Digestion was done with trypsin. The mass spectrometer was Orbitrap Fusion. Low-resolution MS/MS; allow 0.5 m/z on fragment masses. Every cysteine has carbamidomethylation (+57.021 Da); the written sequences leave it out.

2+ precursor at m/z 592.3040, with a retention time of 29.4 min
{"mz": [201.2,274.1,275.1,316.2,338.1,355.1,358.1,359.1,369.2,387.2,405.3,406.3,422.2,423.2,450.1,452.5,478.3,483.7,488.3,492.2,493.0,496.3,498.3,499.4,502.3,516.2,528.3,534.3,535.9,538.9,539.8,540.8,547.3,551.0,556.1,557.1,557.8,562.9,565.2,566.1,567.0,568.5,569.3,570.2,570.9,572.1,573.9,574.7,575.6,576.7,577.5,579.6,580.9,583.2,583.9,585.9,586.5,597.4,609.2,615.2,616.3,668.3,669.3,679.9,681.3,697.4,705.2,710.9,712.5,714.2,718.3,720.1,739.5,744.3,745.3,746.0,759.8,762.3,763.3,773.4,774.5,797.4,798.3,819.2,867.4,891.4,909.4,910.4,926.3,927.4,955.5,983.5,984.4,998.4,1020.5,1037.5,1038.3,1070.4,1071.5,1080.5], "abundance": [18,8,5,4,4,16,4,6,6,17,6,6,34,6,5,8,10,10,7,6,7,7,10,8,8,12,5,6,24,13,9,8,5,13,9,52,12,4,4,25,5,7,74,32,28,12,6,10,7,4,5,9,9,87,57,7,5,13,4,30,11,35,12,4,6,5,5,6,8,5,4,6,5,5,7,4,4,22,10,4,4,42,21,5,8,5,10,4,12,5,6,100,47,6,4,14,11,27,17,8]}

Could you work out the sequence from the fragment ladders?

A precursor at m/z 592.3040 with charge 2+ means a neutral mass of 1182.593 Da.

y ladder, starting at 19.018 for water plus a proton, read from the C-terminus:
y2 275.1: +256.1 = possibly K/Q + K/Q
y3 422.2: +147.1 = F
y4 569.3: +147.1 = F
y5 668.3: +99.0 = V
y6 797.4: +129.1 = E
y7 926.3: +128.9 = E
y8 983.5: +57.2 = G
y9 1070.4: +86.9 = S
Remaining mass between the last y ion and MH+: 113.2 = L/I

In the b series, reading runs from the N-terminus and begins at a proton (1.007):
b2 201.2: +200.2 = a mass that would fit A + E, or L/I + S, or T + V
b? 387.2: +186.0 = a mass that would fit W, or A + D, or E + G, or S + V
b? 516.2: +129.0 = E
b? 615.2: +99.0 = V
b? 762.3: +147.1 = F
b? 909.4: +147.1 = F
b? 1037.5: +128.1 = K/Q
The last b ion falls 128.1 short of MH+ minus water, which corresponds to K/Q

The spectrum matches LSGEEVFFQK, whose calculated mass is 1182.592 Da. Caveat: nothing in these steps tells L from I or K from Q.

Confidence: near certain
Peak annotations: 201.2 -> b2 | 275.1 -> y2 | 359.1 -> a4 | 369.2 -> b4-18 | 387.2 -> b4 | 422.2 -> y3 | 423.2 -> y3 isotope | 498.3 -> b5-18 | 516.2 -> b5 | 535.9 -> y9^2 | 569.3 -> y4 | 570.2 -> y4 isotope | 583.2 -> parent-18^2 | 615.2 -> b6 | 616.3 -> b6 isotope | 668.3 -> y5 | 669.3 -> y5 isotope | 744.3 -> b7-18 | 762.3 -> b7 | 763.3 -> b7 isotope | 797.4 -> y6 | 798.3 -> y6 isotope | 891.4 -> b8-18 | 909.4 -> b8 | 910.4 -> b8 isotope | 926.3 -> y7 | 927.4 -> y7 isotope | 983.5 -> y8 | 984.4 -> y8 isotope | 1020.5 -> b9-17 | 1037.5 -> b9 | 1038.3 -> b9 isotope | 1070.4 -> y9 | 1071.5 -> y9 isotope